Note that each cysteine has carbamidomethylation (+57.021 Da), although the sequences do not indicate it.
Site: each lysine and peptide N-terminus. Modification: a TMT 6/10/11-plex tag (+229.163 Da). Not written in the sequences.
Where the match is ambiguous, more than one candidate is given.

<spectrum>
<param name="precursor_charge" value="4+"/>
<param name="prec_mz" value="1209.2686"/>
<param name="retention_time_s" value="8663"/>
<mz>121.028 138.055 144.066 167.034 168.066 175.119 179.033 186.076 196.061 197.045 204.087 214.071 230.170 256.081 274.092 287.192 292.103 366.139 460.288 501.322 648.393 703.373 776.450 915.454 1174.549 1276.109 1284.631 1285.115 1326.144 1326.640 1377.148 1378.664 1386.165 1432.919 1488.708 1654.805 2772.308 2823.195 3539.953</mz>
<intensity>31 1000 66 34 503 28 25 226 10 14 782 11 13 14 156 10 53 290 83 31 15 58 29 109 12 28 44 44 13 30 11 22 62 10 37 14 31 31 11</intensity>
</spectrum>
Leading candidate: GLTFQQNASSMCVPDQDTAIR carrying about 2264 Da of N-glycan of unsettled composition, taking the precursor as the M+2 isotope peak (0.90)
Measured neutral mass: 4833.045 Da
Labelled peaks:
- oxonium HexNAc fragment, 138.055
- oxonium HexNAc fragment, 144.066
- oxonium HexNAc-2H2O, 168.066
- y1+, 175.119
- oxonium HexNAc-H2O, 186.076
- oxonium HexNAc, 204.087
- whole tag, 230.170
- b1+, 287.192
- oxonium HexHexNAc, 366.139
- y4+, 460.288
- b3+, 501.322
- b4+, 648.393
- y6+, 703.373
- b5+, 776.450
- y8+, 915.454
- y10+, 1174.549
- Y0++, 1284.631
- Y1++, 1386.165

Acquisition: Sample from Homo sapiens. Conditions of this sample: material: lung tissue; clinical group: never-smoker lung adenocarcinoma without EGFR or ALK alteration; extract: tryptic peptides, high-pH reversed-phase fraction, global proteome; fraction: 6. The proteins were cleaved with trypsin. Acquisition details: instrument Q Exactive, fragmentation HCD.